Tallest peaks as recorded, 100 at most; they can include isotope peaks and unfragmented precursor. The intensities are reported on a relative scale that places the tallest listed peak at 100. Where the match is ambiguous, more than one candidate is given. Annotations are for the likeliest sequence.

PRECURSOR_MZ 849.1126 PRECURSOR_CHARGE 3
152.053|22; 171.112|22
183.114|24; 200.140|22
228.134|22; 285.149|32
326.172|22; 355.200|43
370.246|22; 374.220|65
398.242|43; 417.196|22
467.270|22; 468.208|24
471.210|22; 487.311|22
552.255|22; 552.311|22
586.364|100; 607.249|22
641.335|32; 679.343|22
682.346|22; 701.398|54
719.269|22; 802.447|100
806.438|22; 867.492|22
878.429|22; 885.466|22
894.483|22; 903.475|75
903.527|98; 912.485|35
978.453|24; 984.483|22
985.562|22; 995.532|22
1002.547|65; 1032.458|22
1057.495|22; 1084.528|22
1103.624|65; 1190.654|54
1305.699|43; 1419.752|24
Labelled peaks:
  374.220 y3
  487.311 y4
  586.364 y5
  701.398 y6
  802.447 y7
  903.475 y8
  1002.547 y9
  1103.624 y10
  552.311 y10^2+
  1190.654 y11
  1305.699 y12
  171.112 b2
  398.242 b4
  641.335 b6
  912.485 b9
  885.466 y8-18
  894.483 b9-18
  995.532 b10-18
  370.246 a4
  200.140 internal NL-28
  228.134 internal NL
Peptide call: AVNLNEGTLTLNDSTVTTDVIAQR
P(correct): 0.99
Modifications: none
Formula: C106H181N31O41
Calculated monoisotopic mass: 2544.3031 Da
Precursor error: +5.0 ppm
Explained intensity: 58%
Bonds covered: 14 of 23
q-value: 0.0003
Protein: Antigen 43 (flu, P39180)
Protein positions: 511-534

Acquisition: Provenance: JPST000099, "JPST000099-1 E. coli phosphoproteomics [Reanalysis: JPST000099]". Organism: Escherichia coli. Digest: trypsin. Which instrument? TripleTOF 5600.